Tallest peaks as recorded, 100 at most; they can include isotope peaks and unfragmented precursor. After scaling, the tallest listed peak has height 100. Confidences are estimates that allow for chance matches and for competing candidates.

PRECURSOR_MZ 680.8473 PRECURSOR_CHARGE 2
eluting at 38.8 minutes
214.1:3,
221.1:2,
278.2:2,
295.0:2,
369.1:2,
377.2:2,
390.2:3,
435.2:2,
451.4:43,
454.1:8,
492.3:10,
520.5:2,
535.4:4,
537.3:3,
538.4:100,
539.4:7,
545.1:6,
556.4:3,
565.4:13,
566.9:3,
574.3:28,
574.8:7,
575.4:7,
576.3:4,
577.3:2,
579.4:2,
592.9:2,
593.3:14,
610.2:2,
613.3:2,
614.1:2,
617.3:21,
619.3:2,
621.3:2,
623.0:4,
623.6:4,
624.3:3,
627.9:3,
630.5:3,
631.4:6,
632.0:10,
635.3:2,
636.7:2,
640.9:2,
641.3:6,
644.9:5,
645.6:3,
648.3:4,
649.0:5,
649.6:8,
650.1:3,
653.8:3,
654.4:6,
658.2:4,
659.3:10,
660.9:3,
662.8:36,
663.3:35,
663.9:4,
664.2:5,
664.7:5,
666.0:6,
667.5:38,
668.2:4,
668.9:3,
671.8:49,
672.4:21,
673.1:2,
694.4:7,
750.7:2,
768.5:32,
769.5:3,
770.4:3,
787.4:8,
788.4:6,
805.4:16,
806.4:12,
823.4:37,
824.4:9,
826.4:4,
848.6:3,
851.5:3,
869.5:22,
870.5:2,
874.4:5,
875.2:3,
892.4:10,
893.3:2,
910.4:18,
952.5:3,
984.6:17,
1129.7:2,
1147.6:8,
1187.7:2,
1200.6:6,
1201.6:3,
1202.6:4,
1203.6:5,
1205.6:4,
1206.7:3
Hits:
- VNYDTTESK[+304.2071] (very strong, 99%)
PTMs: a TMTpro tag on K9; Elemental formula: C52[13C]7H94N12[15N]2O22; Theoretical neutral mass: 1359.6843 Da; Precursor mass error: -3.1 ppm; Bonds covered: 7 of 8; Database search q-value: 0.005; Taxon: Homo sapiens; Precursor neutral mass: 1359.680 Da
Labelled peaks: b2 at 214.1; b3 at 377.2; y1 at 451.4; b4 at 492.3; y2-H2O at 520.5; y2 at 538.4; y2 isotope at 539.4; y7++ at 574.3; b5 at 593.3; y3 at 667.5; parent-H2O++ at 671.8; b6 at 694.4; y4 at 768.5; y4 isotope at 769.5; b7-H2O at 805.4; b7 at 823.4; b7 isotope at 824.4; y5 at 869.5; y5 isotope at 870.5; b8-H2O at 892.4; b8-H2O isotope at 893.3; b8 at 910.4; y6 at 984.6; y7-H2O at 1129.7; y7 at 1147.6

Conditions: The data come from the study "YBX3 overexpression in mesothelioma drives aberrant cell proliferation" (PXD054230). Sample from Homo sapiens. Sample conditions: material: cultured cells; extract: OOPS interface (RNA-bound proteins); mixed conditions: mesothelioma patient-derived cell lines 7T, 8T, 13T and healthy primary control cells. Digestion protease: trypsin. Spectra from Orbitrap Fusion Lumos, fragmentation method CID. Expect fragment mass errors of up to 0.5 m/z.